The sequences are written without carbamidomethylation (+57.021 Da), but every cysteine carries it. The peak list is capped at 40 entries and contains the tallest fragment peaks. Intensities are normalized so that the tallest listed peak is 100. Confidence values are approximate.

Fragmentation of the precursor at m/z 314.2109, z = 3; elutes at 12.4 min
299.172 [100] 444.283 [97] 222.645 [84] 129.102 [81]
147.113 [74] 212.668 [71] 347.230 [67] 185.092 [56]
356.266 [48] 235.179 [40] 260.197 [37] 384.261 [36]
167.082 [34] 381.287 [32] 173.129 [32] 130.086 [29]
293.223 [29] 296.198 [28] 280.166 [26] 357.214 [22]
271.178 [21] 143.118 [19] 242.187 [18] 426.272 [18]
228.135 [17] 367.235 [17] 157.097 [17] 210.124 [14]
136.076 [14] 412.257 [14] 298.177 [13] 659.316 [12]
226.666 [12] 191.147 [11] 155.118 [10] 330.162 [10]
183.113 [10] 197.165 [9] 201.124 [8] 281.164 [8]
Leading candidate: IKAAIPSIK - secure, 99%
PTMs: none; Monoisotopic mass: 939.6117 Da; Mass error: -0.9 ppm; Explained intensity: 54%; Bond coverage: 6 of 8
Interpreted peaks:
147.113 → y1
260.197 → y2
347.230 → y3
444.283 → y4
222.645 → y4^2
242.187 → b2
384.261 → b4
129.102 → y1-H2O
130.086 → y1-NH3
426.272 → y4-H2O
296.198 → b3-NH3
367.235 → b4-NH3
356.266 → a4
271.178 → internal KAA
280.166 → internal IPS-H2O
298.177 → internal IPS

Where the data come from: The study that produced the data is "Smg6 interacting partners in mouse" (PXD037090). Sample species: Mus musculus. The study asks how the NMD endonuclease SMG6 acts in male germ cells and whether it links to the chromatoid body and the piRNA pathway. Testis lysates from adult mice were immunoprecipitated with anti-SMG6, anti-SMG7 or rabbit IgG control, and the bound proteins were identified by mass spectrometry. Conditions of this sample: material: chromatoid body from testis; genotype: control (Smg6 floxed, Ngn3-Cre negative); extract: DDX4 immunoprecipitation (chromatoid body isolation). Proteins were cut into peptides with trypsin. These are HCD spectra acquired on LTQ Orbitrap Elite.